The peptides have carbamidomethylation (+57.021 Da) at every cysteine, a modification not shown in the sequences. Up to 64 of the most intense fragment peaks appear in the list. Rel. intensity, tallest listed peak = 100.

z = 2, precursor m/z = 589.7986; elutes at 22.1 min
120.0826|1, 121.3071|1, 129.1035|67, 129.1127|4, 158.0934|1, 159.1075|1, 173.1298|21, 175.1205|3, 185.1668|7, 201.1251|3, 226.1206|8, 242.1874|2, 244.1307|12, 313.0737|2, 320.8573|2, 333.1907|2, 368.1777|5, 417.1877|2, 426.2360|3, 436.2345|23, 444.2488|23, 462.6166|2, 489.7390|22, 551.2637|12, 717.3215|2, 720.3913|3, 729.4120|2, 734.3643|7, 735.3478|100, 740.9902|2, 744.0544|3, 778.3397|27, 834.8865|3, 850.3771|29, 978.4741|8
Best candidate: SLKDPSN(+0.98)NFR (confidence 0.98)
Modified residues: deamidation on N7 | Elemental formula: C50H79N15O18 | Precursor error: +8.4 ppm | Bonds covered: 6 of 9 | Protein match: CASP8 and FADD-like apoptosis regulator (CFLAR, O15519) | Position in protein: 193-202 | Protein's organism: Homo sapiens | Precursor neutral mass: 1177.583 Da | Order not shown by the fragments: S1-L2, P5-S6, N8-F9
Ion assignments: {"immonium F": 120.0826, "y1-17": 158.0934, "a2": 173.1298, "y1": 175.1205, "b2": 201.1251, "int(LK)": 242.1874, "int(KD)": 244.1307, "y6(2+)": 368.1777, "b4-18": 426.2360, "y3": 436.2345, "b4": 444.2488, "y8(2+)": 489.7390, "y4": 551.2637, "y6": 735.3478, "y7": 850.3771, "y8": 978.4741}

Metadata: Organism(s): Homo sapiens. The peptides come from proteins digested with trypsin. Peptides were fragmented with HCD.